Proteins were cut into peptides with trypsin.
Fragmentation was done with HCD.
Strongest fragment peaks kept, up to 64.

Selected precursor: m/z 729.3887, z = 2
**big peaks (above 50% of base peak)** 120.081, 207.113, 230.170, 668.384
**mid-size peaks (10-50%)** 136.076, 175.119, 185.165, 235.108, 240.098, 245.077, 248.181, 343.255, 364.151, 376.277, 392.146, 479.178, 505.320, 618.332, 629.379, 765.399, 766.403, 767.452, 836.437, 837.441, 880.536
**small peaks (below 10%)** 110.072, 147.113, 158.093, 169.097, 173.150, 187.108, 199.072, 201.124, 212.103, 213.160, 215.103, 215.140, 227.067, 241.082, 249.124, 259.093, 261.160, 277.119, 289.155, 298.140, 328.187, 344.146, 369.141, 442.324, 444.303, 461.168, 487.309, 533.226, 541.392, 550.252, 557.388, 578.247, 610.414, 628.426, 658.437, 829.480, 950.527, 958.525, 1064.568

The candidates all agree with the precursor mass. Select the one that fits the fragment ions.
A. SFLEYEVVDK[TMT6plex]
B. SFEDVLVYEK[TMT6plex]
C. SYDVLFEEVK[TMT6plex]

B, that is, SFEDVLVYEK[TMT6plex].

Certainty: 0.99
Explained peaks:
y1	376.277
y2	505.320
y3	668.384
y4	767.452
y5	880.536
b2	235.108
b3	364.151
b4	479.178
b5	578.247
y2-H2O	487.309
b4-H2O	461.168
a2	207.113
a5	550.252
internal-VL-CO	185.165
internal-DV-CO	187.108
internal-VL	213.160
internal-DV	215.103
internal-ED-H2O	227.067
internal-ED	245.077
internal-FE-CO	249.124
internal-FE	277.119
internal-DVL	328.187
internal-EDV	344.146
internal-FED	392.146
Imm-F	120.081
Imm-Y	136.076
tag ion	230.170